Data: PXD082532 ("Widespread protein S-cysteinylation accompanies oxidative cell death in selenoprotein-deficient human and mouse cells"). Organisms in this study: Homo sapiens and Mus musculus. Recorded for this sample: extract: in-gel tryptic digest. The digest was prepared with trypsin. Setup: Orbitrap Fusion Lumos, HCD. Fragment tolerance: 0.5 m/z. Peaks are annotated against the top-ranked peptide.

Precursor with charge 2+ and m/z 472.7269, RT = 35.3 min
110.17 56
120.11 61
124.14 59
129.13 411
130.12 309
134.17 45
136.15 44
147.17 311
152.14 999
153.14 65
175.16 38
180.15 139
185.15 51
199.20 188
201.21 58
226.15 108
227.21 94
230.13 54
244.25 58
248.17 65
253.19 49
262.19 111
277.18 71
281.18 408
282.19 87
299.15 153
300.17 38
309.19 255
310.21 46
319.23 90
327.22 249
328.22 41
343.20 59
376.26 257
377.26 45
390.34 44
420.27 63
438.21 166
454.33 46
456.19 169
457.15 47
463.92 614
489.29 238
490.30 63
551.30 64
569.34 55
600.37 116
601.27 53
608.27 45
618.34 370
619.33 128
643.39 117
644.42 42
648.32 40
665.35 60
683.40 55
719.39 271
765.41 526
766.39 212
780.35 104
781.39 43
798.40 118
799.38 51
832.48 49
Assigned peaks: 147.17 [y1 +K], 262.19 [y2 +D], 319.23 [y3 +G], 376.26 [y4 +G], 489.29 [y5 +L], 618.34 [y6 +E], 765.41 [y7 +F], 180.15 [b1 +[Acetyl]-H], 327.22 [b2 +F], 456.19 [b3 +E], 569.34 [b4 +L], 683.40 [b6 +GG], 798.40 [b7 +D], 129.13 [y1-H2O], 244.25 [y2-H2O], 600.37 [y6-H2O], 309.19 [b2-H2O], 438.21 [b3-H2O], 551.30 [b4-H2O], 608.27 [b5-H2O], 665.35 [b6-H2O], 780.35 [b7-H2O], 152.14 [a1], 299.15 [a2], 463.92 [p-H2O++], 110.17 [H immonium], 120.11 [F immonium], 377.26 [y4 iso1], 457.15 [b3 iso1], 490.30 [y5 iso1], 619.33 [y6 iso1], 766.39 [y7 iso1], 781.39 [b7-H2O iso1], 799.38 [b7 iso1]
Possible peptides: {"[Acetyl]-HFELGGDK": 0.75}
Observed mass: 943.439 Da